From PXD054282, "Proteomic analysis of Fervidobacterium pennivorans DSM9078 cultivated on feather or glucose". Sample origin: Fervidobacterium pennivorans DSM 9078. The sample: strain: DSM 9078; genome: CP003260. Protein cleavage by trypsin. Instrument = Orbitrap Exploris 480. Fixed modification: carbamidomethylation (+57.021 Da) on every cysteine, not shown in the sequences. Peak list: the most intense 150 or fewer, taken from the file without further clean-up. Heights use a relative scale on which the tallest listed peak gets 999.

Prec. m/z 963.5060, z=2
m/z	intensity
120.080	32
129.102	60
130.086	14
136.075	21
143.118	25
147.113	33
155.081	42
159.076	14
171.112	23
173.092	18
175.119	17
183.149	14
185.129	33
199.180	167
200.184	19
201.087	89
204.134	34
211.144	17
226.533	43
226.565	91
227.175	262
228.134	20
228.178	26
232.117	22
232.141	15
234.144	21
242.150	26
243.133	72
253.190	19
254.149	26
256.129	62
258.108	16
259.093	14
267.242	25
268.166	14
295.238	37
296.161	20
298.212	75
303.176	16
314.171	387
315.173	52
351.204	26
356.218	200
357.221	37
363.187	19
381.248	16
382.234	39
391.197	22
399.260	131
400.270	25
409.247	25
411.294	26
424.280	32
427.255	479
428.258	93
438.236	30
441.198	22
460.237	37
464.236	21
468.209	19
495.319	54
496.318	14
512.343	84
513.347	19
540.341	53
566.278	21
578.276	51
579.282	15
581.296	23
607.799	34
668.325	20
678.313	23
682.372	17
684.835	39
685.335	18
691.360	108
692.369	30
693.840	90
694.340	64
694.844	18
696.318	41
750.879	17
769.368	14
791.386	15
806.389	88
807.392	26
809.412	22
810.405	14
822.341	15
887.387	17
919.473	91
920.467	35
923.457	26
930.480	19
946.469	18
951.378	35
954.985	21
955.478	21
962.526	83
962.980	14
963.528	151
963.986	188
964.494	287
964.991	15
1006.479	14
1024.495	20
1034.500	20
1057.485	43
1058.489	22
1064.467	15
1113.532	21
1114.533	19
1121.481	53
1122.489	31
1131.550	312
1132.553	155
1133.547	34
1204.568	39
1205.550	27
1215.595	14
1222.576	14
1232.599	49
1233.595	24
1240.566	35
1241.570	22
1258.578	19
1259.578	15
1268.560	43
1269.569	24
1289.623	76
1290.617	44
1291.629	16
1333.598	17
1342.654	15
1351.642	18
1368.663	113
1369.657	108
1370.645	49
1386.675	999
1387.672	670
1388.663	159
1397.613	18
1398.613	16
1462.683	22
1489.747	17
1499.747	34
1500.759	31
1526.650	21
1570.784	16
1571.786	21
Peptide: ILEALPGTPDIDLNTSEK, probability 99%
Elemental formula: C84H140N20O31
Calculated monoisotopic mass: 1924.9993 Da
Share of listed intensity explained: 69%
Bonds covered: 15 of 17
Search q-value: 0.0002
Protein: Signal recognition particle protein (ffh, H9UBY9)
Species: Fervidobacterium pennivorans
Observed mass: 1924.997 Da
Order not fixed by the main ion series: S16-E17
Peaks accounted for: y1-18 = 129.102, y1-17 = 130.086, y1 = 147.113, internal PG = 155.081, internal EA-28 = 173.092, internal LP-28 = 183.149, internal AL = 185.129, a2 = 199.180, a2+i = 200.184, internal EA = 201.087, internal LP = 211.144, b2 = 227.175, internal LN = 228.134, b2+i = 228.178, internal LE = 243.133, internal PGT = 256.129, internal LPG = 268.166, internal LEA-18 = 296.161, internal LEA = 314.171, internal LEA+i = 315.173, b3 = 356.218, b3+i = 357.221, y3 = 363.187, a4 = 399.260, b4-18 = 409.247, b4 = 427.255, b4+i = 428.258, internal PDID = 441.198, y4 = 464.236, internal PGTPD = 468.209, a5 = 512.343, a5+i = 513.347, b5 = 540.341, y10^2 = 566.278, y5 = 578.276, y5+i = 579.282, internal PGTPDI = 581.296, y11-18^2 = 607.799, internal PDIDLN = 668.325, y13-18^2 = 684.835, y13-18^2+i = 685.335, y6 = 691.360, y6+i = 692.369, y13^2 = 693.840, y13^2+i = 694.340, y13^2+2i = 694.844, y7 = 806.389, y7+i = 807.392, y8 = 919.473, precursor-17^2 = 954.985, precursor-17^2+i = 955.478, y9 = 1034.500, y10-18 = 1113.532, y10-18+i = 1114.533, y10 = 1131.550, y10+i = 1132.553, y10+2i = 1133.547, y11 = 1232.599, y11+i = 1233.595, y12 = 1289.623, y12+i = 1290.617, y12+2i = 1291.629, y13-18 = 1368.663, y13-18+i = 1369.657, y13 = 1386.675, y13+i = 1387.672, y14 = 1499.747, y14+i = 1500.759, y15 = 1570.784, y15+i = 1571.786
Further peaks fit a co-eluting peptide: ASLQEEFGLEDDM[Oxidation]AAAGR, charge 2, m/z 963.43; its peaks: b2 = 159.076, y1 = 175.119, y2 = 232.141, y3 = 303.176, y8 = 822.341, y9 = 951.378, y10 = 1064.467, y11 = 1121.481, y12 = 1268.560, y14 = 1526.650